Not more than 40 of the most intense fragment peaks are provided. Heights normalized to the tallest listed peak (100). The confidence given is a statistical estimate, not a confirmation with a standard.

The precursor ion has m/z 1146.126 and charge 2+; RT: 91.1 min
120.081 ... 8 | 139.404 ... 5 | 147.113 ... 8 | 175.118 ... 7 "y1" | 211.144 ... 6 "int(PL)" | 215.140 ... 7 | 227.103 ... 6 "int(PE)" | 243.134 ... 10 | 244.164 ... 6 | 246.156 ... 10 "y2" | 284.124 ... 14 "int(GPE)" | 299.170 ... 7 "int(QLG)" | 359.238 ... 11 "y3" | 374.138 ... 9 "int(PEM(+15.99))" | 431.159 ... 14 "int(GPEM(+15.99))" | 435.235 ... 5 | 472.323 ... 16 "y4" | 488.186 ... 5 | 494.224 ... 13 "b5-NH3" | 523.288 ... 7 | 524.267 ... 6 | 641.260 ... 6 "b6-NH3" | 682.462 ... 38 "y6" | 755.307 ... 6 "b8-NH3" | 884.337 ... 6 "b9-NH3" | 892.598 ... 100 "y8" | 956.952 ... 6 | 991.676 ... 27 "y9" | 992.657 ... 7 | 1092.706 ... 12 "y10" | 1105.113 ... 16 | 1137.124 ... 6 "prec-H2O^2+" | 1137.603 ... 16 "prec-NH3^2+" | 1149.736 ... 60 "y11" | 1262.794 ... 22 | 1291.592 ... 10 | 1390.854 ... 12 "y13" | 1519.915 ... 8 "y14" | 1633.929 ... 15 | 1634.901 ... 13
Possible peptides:
1) QVGPEM(+15.99)GGEQLGTVPLPILLAR | 0.99
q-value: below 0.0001; Protein: Mitoguardin 2 (MIGA2, Q7L4E1); Measured neutral mass: 2290.237 Da; Residues whose order the peaks leave open: Q1-G8, Q10-L11, P15-L16, P17-I18

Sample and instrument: The sample was prepared from Homo sapiens. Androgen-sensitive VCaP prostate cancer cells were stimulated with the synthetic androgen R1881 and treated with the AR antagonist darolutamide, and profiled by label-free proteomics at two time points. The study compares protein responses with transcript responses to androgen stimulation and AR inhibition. Digestion protease: trypsin. Acquisition: HCD on Q Exactive Plus.